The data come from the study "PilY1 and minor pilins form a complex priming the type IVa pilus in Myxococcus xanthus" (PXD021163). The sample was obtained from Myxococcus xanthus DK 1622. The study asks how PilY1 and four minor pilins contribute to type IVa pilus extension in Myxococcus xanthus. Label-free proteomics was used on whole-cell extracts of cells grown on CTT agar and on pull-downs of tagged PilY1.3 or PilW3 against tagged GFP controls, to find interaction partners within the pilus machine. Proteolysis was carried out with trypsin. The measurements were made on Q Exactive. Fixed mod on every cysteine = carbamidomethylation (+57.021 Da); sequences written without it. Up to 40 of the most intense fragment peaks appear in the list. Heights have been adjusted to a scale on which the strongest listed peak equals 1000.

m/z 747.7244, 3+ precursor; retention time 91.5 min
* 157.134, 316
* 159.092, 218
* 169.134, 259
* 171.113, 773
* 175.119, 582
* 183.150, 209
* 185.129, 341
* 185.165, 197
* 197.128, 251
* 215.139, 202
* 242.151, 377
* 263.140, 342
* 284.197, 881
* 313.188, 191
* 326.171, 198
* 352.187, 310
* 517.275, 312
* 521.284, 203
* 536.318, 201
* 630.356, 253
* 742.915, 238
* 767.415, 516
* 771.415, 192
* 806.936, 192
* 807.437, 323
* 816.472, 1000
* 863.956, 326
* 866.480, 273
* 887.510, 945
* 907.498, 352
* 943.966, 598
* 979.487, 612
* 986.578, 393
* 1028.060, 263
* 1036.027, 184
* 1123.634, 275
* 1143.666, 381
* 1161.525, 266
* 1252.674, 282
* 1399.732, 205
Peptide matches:
1. GLLACNAAAFEHVAPVVAGFAR [0.99]
Molecular formula: C101H157N29O27S
Mass error: -0.5 ppm
Intensity explained: 63%
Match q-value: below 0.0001
Source protein: 3'(2'),5-bisphosphonucleoside 3'(2')-phosphohydrolase (MXAN_2369, Q1D9T4)
Location: 250-271
Protein's organism: Myxococcus xanthus
Neutral mass: 2240.151 Da
Residues whose order the peaks leave open: G1-L2, P15-V17, A18-A21
Fragment annotation:
* 157.134, 316 (internal LA-CO)
* 159.092, 218 (?)
* 169.134, 259 (internal PV-CO)
* 171.113, 773 (b2)
* 175.119, 582 (y1)
* 183.150, 209 (?)
* 185.129, 341 (internal LA)
* 185.165, 197 (?)
* 197.128, 251 (internal PV)
* 215.139, 202 (?)
* 242.151, 377 (?)
* 263.140, 342 (?)
* 284.197, 881 (b3)
* 313.188, 191 (?)
* 326.171, 198 (?)
* 352.187, 310 (?)
* 517.275, 312 (?)
* 521.284, 203 (y5)
* 536.318, 201 (?)
* 630.356, 253 (?)
* 742.915, 238 (?)
* 767.415, 516 (?)
* 771.415, 192 (y15++)
* 806.936, 192 (y16++)
* 807.437, 323 (y16++ isotope)
* 816.472, 1000 (y8)
* 863.956, 326 (y17++)
* 866.480, 273 (?)
* 887.510, 945 (y9)
* 907.498, 352 (?)
* 943.966, 598 (y18++)
* 979.487, 612 (y19++)
* 986.578, 393 (y10)
* 1028.060, 263 (?)
* 1036.027, 184 (y20++)
* 1123.634, 275 (y11)
* 1143.666, 381 (?)
* 1161.525, 266 (?)
* 1252.674, 282 (y12)
* 1399.732, 205 (y13)
Probable second peptide in the scan: ARYDEPEVAEVLVHLAAAER (3+), giving y5 517.275, y6 630.356, y7 767.415, y8 866.480